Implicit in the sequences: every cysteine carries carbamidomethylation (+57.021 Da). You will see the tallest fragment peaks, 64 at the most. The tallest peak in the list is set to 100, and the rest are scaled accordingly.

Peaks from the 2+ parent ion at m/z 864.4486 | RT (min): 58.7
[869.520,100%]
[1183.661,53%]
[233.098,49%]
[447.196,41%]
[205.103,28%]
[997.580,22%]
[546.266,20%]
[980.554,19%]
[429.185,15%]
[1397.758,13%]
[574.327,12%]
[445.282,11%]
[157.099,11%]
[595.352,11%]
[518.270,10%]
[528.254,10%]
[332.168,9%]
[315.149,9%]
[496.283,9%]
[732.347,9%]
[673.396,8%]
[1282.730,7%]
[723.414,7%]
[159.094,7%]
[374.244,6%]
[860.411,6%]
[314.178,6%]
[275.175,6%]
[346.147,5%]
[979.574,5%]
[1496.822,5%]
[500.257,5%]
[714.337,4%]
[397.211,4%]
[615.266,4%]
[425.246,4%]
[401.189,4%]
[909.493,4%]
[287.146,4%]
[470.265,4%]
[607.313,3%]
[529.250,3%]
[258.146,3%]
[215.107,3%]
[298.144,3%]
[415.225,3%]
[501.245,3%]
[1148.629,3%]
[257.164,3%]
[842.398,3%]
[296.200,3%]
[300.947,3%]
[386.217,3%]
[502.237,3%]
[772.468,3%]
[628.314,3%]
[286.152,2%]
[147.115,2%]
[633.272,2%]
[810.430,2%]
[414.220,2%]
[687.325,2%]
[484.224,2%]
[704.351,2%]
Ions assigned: none made
First choice: no confident match
Precursor neutral mass: 1726.883 Da

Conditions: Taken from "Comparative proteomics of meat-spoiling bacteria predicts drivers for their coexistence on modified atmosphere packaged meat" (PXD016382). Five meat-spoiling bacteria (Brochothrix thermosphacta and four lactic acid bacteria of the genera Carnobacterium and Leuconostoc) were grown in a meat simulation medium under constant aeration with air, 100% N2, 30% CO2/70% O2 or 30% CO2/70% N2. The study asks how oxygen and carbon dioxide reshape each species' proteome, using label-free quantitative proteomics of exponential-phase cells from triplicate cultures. Conditions of this sample: material: bacterial cells; medium: meat simulation medium; time: exponential growth phase. The digest was prepared with trypsin. MS instrument: Q Exactive HF-X | fragmentation: HCD.